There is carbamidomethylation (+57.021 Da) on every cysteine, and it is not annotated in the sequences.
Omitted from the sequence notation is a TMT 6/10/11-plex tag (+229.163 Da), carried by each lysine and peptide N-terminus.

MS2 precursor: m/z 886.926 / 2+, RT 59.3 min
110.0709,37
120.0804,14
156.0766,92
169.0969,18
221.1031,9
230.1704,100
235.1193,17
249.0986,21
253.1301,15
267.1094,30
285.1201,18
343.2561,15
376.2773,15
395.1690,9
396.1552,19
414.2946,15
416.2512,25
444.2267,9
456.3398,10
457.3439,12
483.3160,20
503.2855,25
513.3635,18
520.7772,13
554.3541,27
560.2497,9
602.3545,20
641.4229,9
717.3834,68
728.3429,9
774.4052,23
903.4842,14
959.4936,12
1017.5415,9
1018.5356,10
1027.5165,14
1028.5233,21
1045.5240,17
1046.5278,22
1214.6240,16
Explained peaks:
immonium H: 110.0709
immonium F: 120.0804
y1: 156.0766
internal PA: 169.0969
tag ion: 230.1704
y2-18: 267.1094
y2: 285.1201
y3-18: 395.1690
y3-17: 396.1552
b1: 416.2512
internal PAFQ: 444.2267
b2: 503.2855
y4: 560.2497
b3: 602.3545
b4: 717.3834
y6: 728.3429
b5: 774.4052
b8-18: 1027.5165
b8: 1045.5240
b8 13C: 1046.5278
Potential peptides:
1. WSVDGPSSPAFQEH: high
Calculated mass: 1771.8369 Da | Explained intensity: 66% | Backbone bonds with an ion: 9 of 13 | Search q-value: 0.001 | From protein: Lanosterol synthase (Lss, Q8BLN5) | Taxon: Mus musculus | Measured neutral mass: 1771.837 Da | Specificity: one end was not made by the enzyme | Residues whose order the peaks leave open: P6-S8, P9-A10, F11-Q12

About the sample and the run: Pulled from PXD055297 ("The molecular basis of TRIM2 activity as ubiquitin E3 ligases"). The study's record names Homo sapiens and Mus musculus. The sample: method: TMT isobaric labelling, high pH reversed-phase fractionation, nanoLC-MS/MS DDA; fraction: fraction 10. Enzymatic digestion was performed using trypsin. Fragmentation | HCD.